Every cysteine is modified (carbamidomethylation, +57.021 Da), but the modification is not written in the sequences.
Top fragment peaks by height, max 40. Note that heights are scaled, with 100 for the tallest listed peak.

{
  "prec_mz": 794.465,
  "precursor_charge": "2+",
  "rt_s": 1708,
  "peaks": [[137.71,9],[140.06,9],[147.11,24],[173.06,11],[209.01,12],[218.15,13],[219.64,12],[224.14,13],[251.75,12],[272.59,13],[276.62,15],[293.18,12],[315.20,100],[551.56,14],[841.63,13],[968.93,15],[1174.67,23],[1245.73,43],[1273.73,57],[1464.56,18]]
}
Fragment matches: 147.11 [y1] | 218.15 [y2] | 315.20 [y3] | 1174.67 [b10] | 1273.73 [b11] | 1245.73 [a11]
Sequence: GRNYKDLIITVPAK
Chance of being right: 90%
Modifications: none
Theoretical neutral mass: 1586.9144 Da
Share of listed intensity explained: 59%
Source protein: Uncharacterized protein (Fjoh_3953, A5FCV8)
Position in protein: 178-191
Organism: Flavobacterium johnsoniae
Order not shown by the fragments: G1-T10

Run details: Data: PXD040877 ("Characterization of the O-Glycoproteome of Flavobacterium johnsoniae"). The specimen is from Flavobacterium johnsoniae UW101. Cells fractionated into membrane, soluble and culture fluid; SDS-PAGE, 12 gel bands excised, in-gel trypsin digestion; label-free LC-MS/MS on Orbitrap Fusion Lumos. Conditions of this sample: strain: UW101; extract: SDS-PAGE gel bands, trypsin digest. Cleaved with trypsin. The instrument was Orbitrap Fusion Lumos.